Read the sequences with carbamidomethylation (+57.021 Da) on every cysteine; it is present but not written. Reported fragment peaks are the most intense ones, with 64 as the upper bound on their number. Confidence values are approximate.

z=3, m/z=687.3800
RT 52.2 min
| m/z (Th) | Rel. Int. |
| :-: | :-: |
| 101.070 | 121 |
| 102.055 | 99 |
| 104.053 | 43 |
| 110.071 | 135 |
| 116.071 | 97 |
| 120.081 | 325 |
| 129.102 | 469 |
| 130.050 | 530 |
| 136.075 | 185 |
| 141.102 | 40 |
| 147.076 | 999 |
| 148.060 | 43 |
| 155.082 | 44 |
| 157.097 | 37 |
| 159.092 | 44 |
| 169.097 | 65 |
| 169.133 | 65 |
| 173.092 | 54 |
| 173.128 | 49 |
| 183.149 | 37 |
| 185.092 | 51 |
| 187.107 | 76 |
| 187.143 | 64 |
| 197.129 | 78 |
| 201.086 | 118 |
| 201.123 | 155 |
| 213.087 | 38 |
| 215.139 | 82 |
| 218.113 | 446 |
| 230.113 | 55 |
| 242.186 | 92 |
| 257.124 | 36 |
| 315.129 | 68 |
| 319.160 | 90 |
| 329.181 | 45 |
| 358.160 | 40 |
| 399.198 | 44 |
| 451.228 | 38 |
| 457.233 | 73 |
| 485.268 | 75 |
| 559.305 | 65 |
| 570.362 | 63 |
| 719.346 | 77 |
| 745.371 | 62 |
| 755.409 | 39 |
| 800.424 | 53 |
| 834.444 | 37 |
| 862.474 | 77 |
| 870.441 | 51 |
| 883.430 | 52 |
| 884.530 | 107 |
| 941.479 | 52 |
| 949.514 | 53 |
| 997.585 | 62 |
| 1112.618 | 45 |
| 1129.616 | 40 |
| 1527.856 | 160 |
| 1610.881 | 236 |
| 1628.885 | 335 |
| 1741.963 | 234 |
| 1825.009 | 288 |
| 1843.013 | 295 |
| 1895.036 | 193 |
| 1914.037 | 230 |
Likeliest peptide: LKTQVQSVIDKASETLTAQ
Assignment confidence: very high
Chemical formula: C88H154N24O32
Matched intensity: 60%
Source protein: Apolipoprotein A-I (Apoa1, Q00623)
Species: Mus musculus
Observed mass: 2059.118 Da
Order not fixed by the main ion series: L1-K2, T3-V5, Q6-D10, K11-T15
Marked peaks: 147.076 y1, 130.050 y1-NH3, 218.113 y2, 1628.885 b15, 1843.013 b17, 1825.009 b17-H2O, 1610.881 b15-H2O, 1741.963 b16, 1914.037 b18, 101.070 Q immonium, 201.086 y2-NH3, 102.055 E immonium, 242.186 b2, 319.160 y3, 215.139 internal TL, 197.129 internal TL-H2O, 862.474 b16-H2O++, 187.107 internal SV, 169.097 internal SV-H2O, 187.143 internal TL-CO, 570.362 b5, 230.113 internal TQ, 173.092 internal TA, 329.181 internal TQV, 1112.618 b10, 155.082 internal TA-H2O, 755.409 b14-H2O++

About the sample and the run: The sample derives from Mus musculus. Which protease was used? None; the peptides were measured undigested. Source instrument: Q Exactive.